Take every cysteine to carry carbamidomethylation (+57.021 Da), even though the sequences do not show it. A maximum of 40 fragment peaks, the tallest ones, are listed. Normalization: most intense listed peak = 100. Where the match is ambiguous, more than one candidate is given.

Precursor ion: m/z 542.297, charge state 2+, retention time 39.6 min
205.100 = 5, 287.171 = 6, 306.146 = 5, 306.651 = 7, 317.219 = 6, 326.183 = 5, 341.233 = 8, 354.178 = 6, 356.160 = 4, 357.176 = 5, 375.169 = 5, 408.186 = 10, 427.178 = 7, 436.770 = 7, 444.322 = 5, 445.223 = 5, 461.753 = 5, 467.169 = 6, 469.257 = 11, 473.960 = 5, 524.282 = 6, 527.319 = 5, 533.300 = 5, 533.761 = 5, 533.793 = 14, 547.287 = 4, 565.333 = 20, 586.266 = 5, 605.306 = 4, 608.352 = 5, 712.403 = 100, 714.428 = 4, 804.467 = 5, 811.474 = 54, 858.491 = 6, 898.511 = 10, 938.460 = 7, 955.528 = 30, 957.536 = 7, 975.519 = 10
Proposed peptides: {"GAGSVFTFGIK": 0.99}
Formula: C51H78N12O14 | Calculated mass: 1082.5760 Da | Intensity explained: 56% | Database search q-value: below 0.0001 | Protein match: O-succinylhomoserine sulfhydrylase (BruAb1_0807, Q57DV9) | Location: 339-349 | Species: Brucella abortus | Order taken from the database: G1-A2, T7-F8, G9-K11
Labelled peaks:
  317.22 y3
  565.33 y5
  712.40 y6
  811.47 y7
  898.51 y8
  955.53 y9
  469.26 y9-H2O++
  354.18 b5-H2O
  306.15 internal-TFG

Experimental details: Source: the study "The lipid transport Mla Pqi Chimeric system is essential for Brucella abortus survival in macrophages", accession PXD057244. This sample is of Brucella abortus origin. Enzymatic digestion was performed using trypsin. These spectra were measured on timsTOF Pro.